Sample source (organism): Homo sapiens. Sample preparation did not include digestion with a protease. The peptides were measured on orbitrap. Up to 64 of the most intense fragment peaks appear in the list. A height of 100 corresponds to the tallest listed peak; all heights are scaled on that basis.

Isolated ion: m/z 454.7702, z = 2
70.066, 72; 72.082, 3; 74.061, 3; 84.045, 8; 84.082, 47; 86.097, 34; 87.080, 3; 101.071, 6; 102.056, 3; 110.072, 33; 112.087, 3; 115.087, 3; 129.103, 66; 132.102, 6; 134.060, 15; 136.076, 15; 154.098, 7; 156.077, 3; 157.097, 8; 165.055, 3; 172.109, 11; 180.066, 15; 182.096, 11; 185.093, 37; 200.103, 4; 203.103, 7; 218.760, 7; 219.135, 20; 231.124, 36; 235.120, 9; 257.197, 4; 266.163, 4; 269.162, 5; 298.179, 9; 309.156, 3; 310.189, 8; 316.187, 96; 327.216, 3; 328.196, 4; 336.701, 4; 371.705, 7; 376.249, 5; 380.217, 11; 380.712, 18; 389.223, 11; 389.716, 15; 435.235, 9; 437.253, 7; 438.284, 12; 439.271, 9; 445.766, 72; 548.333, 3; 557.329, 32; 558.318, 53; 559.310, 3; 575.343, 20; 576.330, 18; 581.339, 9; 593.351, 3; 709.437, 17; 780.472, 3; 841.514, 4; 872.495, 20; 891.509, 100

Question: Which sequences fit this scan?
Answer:
1. QAKKHPSL	very high, 99%

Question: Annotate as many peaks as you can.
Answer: P immonium (70.066); Q-NH3 immonium (84.045); K-NH3 immonium (84.082); L/I immonium (86.097); a1 (101.071); H immonium (110.072); y1 (132.102); int PS-CO (157.097); a2 (172.109); b2-H2O (182.096); int PS (185.093); b2 (200.103); y2 (219.135); int HP (235.120); int KK (257.197); int KH (266.163); y3-H2O (298.179); b3-H2O (310.189); y3 (316.187); b3 (328.196); b6-H2O²⁺ (336.701); b7-H2O²⁺ (380.217); b7-NH3²⁺ (380.712); b7²⁺ (389.223); y4-H2O (435.235); b4-H2O (438.284); b4-NH3 (439.271); precursor-H2O²⁺ (445.766); b5-H2O (575.343); b5-NH3 (576.330); y5 (581.339); b5 (593.351); y6 (709.437); y7 (780.472)

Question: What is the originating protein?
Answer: Cytochrome c oxidase subunit NDUFA4 (NDUFA4, O00483), residues 8 to 15.

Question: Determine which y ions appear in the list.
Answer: y1, y2, y3, y5, y6 and y7.

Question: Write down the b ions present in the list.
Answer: b2, b3, b5 and b7.

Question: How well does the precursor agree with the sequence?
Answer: The calculated m/z is 454.7693, so the error is +2.1 ppm.